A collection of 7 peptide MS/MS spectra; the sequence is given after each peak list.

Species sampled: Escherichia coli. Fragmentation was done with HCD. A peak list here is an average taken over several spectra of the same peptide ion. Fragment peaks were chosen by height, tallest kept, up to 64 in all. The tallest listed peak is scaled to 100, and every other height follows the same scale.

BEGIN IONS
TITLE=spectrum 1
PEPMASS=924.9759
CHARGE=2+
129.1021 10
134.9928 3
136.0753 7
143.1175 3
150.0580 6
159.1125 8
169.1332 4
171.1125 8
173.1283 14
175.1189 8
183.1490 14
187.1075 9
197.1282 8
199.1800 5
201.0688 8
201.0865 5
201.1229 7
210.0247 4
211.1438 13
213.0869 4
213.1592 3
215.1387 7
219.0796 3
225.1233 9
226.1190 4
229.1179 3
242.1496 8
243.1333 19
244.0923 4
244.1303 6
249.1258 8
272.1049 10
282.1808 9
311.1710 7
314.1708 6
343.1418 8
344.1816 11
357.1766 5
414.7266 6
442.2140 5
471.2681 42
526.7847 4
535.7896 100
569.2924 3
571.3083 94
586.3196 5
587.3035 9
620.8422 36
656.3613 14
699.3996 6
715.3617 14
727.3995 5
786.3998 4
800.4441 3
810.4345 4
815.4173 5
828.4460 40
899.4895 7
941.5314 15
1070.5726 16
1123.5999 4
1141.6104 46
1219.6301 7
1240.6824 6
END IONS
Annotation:
y(1): 150.06
y(2): 249.13
b(2): 243.13
b(3): 344.18
b(5): 587.30
b(6): 715.36
b(7): 828.45
b(8): 941.53
b(8)++: 471.27
b(9): 1070.57
b(9)++: 535.79
b(10): 1141.61
b(10)++: 571.31
b(11): 1240.68
b(11)++: 620.84
b(12)++: 656.36
b(2)-H2O: 225.12
b(5)-H2O: 569.29
b(7)-H2O: 810.43
b(9)-H2O++: 526.78
b(10)-H2O: 1123.60
a(2): 215.14
a(7): 800.44
int AV-CO: 143.12
int SV-CO: 159.11
int AV: 171.11
int SV: 187.11
int MS-H2O: 201.07
int EA: 201.09
int MS: 219.08
int QI: 242.15
int DQ: 244.09
int KD: 244.13
int IEA: 314.17
int DQI: 357.18
ID: [Acetyl]-SITKDQIIEAVAAMSVM (confidence 99%)
Chemical formula: C79H137N19O27S2
Protein: Large ribosomal subunit protein bL12 (rplL, P0A7K2)
Order not shown by the fragments: S1-I2, K4-D5, A13-S15

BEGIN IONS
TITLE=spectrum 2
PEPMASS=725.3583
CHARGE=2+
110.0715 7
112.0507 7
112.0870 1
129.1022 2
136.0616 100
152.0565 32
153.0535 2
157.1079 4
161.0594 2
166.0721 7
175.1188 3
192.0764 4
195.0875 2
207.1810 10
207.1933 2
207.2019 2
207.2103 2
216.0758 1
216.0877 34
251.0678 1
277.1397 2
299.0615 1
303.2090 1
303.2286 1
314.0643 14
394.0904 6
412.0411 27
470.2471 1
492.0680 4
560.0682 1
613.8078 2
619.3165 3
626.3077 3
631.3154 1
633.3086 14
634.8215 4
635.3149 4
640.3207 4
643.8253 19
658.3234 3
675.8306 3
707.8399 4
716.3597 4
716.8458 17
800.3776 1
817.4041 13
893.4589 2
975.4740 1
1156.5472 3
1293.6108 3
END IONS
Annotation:
y(5): 633.31
y(10): 1156.55
y(11): 1293.61
b(7): 817.40
b(9): 975.47
b(11)++: 634.82
b(2)-NH3: 277.14
b(7)-NH3: 800.38
b(11)-NH3++: 626.31
precursor-NH3++: 716.85
Imm-H: 110.07
Imm-R-NH3: 112.09
b(11)++ iso1: 635.31
ID: RHGLHTDASHRY (confidence 90%)
Chemical formula: C61H92N24O18
Protein: Phenylalanine--tRNA ligase beta subunit (pheT, P07395)
Order not shown by the fragments: G3-D7, A8-S9, H10-R11

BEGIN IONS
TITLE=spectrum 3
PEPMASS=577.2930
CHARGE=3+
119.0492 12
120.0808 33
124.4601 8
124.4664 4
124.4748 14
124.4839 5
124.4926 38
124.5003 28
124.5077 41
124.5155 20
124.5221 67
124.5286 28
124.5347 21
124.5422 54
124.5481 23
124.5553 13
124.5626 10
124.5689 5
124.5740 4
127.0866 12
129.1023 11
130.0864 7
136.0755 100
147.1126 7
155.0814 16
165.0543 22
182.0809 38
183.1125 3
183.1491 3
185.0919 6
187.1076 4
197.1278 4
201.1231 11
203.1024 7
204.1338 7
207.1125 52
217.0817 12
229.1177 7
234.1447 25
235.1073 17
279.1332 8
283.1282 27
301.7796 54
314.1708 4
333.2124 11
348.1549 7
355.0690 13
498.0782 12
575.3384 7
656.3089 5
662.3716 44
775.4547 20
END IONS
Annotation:
y(1): 147.11
y(2): 234.14
y(3): 333.21
y(5): 575.34
y(6): 662.37
y(7): 775.45
b(2): 235.11
y(1)-H2O: 129.10
y(1)-NH3: 130.09
a(2): 207.11
Imm-F: 120.08
Imm-Y: 136.08
ID: SFVENTGGYLSELVSK (confidence 90%)
Chemical formula: C77H120N18O27
Order not shown by the fragments: S1-F2, V3-Y9, E12-L13

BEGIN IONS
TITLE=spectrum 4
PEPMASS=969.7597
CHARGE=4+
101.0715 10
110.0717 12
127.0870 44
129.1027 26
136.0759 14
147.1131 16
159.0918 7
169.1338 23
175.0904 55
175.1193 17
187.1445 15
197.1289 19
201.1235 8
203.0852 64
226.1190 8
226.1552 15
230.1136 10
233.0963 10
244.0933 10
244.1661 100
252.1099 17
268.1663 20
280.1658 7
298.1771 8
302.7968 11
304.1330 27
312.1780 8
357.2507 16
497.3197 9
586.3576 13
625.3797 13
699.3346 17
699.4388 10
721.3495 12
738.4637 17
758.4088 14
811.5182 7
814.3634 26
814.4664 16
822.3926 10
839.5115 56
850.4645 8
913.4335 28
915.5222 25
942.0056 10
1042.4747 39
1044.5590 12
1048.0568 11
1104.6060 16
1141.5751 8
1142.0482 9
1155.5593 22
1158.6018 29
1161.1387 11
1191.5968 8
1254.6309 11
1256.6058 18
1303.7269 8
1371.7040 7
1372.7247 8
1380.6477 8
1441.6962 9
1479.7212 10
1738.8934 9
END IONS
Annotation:
y(1): 175.12
y(2): 312.18
y(5): 699.33
y(6): 814.36
y(7): 913.43
y(8): 1042.47
y(9): 1155.56
y(10): 1256.61
b(4): 497.32
b(5): 625.38
b(6): 738.46
b(7): 839.51
b(15): 1738.89
b(18)++: 1048.06
b(19)++: 1104.61
b(20)++: 1161.14
a(7): 811.52
Imm-Q: 101.07
Imm-H: 110.07
ID: RQVIQLTPQEDESTLKVELLIGQ[Deamidated]TLEVDC[Carbamidomethyl]NLHR (confidence 85%); else RQVIQLTPQ[Deamidated]EDESTLKVELLIGQTLEVDC[Carbamidomethyl]NLHR (confidence 10%)
Chemical formula: C166H279N47O57S
Protein: Ecotin (eco, P23827)
Order not shown by the fragments: R1-I4, P8-L15, K16-E18, I21-Q23, C29-L31

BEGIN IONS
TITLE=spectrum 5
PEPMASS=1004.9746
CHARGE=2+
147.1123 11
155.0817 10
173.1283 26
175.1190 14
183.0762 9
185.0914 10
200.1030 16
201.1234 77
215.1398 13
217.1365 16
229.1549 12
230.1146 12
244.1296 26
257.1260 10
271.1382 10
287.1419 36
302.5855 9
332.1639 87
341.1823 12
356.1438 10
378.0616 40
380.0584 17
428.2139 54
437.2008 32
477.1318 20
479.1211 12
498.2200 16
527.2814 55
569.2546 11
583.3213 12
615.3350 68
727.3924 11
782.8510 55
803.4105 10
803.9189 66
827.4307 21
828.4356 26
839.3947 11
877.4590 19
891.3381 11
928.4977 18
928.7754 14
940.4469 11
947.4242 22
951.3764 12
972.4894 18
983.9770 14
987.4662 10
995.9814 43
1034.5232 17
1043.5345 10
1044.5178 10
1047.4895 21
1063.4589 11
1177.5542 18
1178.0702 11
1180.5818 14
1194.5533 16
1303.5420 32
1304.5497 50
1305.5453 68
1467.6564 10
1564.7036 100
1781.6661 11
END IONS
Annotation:
y(1): 147.11
y(5): 615.34
y(9): 1047.49
y(10): 1194.55
y(13): 1467.66
y(14): 1564.70
y(14)++: 782.85
y(15)++: 839.39
b(2): 201.12
b(3): 332.16
a(2): 173.13
int PEE: 356.14
ID: SLMLPGSEFTESDPEEIK (confidence 90%)
Chemical formula: C87H137N19O33S
Protein: Uncharacterized protein YciO (yciO, P0AFR4)
Order not shown by the fragments: S1-L2, G6-E8, T10-D13, P14-I17

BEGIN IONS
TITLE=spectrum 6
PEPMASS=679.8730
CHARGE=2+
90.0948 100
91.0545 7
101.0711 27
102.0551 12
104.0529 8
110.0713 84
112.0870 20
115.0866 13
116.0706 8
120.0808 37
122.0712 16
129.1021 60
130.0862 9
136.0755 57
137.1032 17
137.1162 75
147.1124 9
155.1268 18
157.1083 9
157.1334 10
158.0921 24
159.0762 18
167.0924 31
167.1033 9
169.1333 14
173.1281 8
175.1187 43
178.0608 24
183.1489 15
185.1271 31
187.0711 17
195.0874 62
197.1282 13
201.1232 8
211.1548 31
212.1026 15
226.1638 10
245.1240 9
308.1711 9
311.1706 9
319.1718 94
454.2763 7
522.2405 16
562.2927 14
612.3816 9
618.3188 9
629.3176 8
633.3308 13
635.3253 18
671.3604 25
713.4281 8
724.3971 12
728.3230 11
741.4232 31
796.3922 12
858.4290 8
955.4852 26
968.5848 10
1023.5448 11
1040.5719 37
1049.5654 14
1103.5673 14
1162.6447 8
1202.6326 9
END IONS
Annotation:
y(1): 175.12
y(3): 319.17
y(6): 618.32
y(11): 1103.57
y(12): 1202.63
b(6): 612.38
b(7): 741.42
b(10): 1040.57
y(1)-H2O: 157.11
y(1)-NH3: 158.09
y(2)-NH3: 245.12
b(7)-NH3: 724.40
b(10)-NH3: 1023.54
a(7): 713.43
precursor-NH3++: 671.36
Imm-E: 102.06
Imm-R-NH3: 112.09
ID: RVSGVIEIADGSR (confidence 99%)
Chemical formula: C56H99N19O20
Protein: Protein SopB (sopB, P62558)
Order not shown by the fragments: S3-I6, I8-D10, G11-S12

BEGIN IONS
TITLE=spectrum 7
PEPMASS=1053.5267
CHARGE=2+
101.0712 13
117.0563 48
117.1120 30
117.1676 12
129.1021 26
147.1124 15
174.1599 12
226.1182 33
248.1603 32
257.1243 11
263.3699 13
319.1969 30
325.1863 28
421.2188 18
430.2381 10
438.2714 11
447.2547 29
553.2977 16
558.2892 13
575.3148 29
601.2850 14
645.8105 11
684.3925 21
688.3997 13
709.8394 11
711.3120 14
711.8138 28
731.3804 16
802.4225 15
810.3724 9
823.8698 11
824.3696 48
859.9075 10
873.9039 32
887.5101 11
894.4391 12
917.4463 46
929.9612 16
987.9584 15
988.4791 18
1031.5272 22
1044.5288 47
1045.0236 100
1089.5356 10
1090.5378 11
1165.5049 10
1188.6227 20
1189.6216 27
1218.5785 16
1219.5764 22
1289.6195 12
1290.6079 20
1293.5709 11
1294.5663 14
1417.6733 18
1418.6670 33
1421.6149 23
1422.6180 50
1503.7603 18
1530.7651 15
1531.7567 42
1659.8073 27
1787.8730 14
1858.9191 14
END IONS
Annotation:
y(1): 147.11
y(2): 248.16
y(3): 319.20
y(4): 447.25
y(5): 575.31
y(6): 688.40
y(11): 1189.62
b(3): 421.22
b(6): 731.38
b(7): 802.42
b(8): 917.45
b(9): 988.48
b(10): 1089.54
b(11): 1218.58
b(12): 1289.62
b(13): 1418.67
b(13)++: 709.84
b(14): 1531.76
b(15): 1659.81
b(16): 1787.87
b(16)++: 894.44
b(17): 1858.92
b(17)++: 929.96
y(1)-H2O: 129.10
y(4)-NH3: 430.24
y(5)-NH3: 558.29
b(11)-NH3++: 601.29
a(14): 1503.76
precursor-H2O++: 1044.53
precursor-NH3++: 1045.02
int QQ: 257.12
Imm-Q: 101.07
b(10) iso1: 1090.54
b(11) iso1: 1219.58
ID: RYTPNVADATEAQ[Deamidated]IQQATK (confidence 90%); else RYTPN[Deamidated]VADATEAQIQQATK (confidence 5%)
Chemical formula: C89H144N26O33
Protein: Cytochrome bd-I ubiquinol oxidase subunit 1 (cydA, P0ABJ9)
Order not shown by the fragments: R1-T3, P4-V6